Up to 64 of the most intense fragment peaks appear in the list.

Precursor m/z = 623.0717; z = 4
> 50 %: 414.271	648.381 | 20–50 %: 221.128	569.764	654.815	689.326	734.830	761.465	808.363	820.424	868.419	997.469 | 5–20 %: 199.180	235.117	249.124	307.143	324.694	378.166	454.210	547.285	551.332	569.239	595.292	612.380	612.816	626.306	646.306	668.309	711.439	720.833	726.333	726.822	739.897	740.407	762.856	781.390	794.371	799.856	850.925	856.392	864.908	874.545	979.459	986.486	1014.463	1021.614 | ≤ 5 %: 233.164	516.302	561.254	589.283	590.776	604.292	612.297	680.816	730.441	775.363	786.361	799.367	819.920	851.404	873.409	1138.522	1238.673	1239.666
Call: KHIHNC[Carbamidomethyl]FSNLGC[Carbamidomethyl]FLLPHPGLK - high, 99%
Formula: C113H173N33O27S2; Calculated mass: 2488.2620 Da; Mass error: -1.7 ppm; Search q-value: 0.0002; Source protein: Atlastin-2 (Atl2, Q6PA06); Residues: 282-302; Organism: Mus musculus; Measured neutral mass: 2488.258 Da; Residues the ladder does not order: K1-H4, N5-N9, P18-K21
Peak identities:
internal-PH 235.117
y6²⁺ 324.694
y4 414.271
b4 516.302
y5 551.332
b9-NH3²⁺ 561.254
b9²⁺ 569.764
b10²⁺ 626.306
b11-NH3²⁺ 646.306
y6 648.381
b11²⁺ 654.815
b12²⁺ 734.830
y7 761.465
b13-H2O²⁺ 799.367
b13-NH3²⁺ 799.856
b13²⁺ 808.363
b14-NH3²⁺ 856.392
b14²⁺ 864.908
y8 874.545
y9 1021.614
b9 1138.522
y11 1238.673

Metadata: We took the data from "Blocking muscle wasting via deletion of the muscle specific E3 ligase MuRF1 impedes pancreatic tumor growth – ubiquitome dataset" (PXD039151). Sampled organism(s): Mus musculus. The study asks whether the muscle-specific E3 ubiquitin ligase MuRF1 is required for muscle wasting caused by pancreatic cancer. Wild-type and MuRF1 knockout mice received orthotopic KPC pancreatic tumor cells or saline (sham), and tibialis anterior muscles were collected over tumor progression. This dataset covers the ubiquitinome, measured on pooled muscle samples per group. The sample: material: tibialis anterior muscle (pooled); extract: diGly (K-ε-GG) ubiquitin remnant peptide enrichment. The protease here was trypsin. The peptide ions were fragmented by HCD; the mass spectrometer was Orbitrap Fusion Lumos.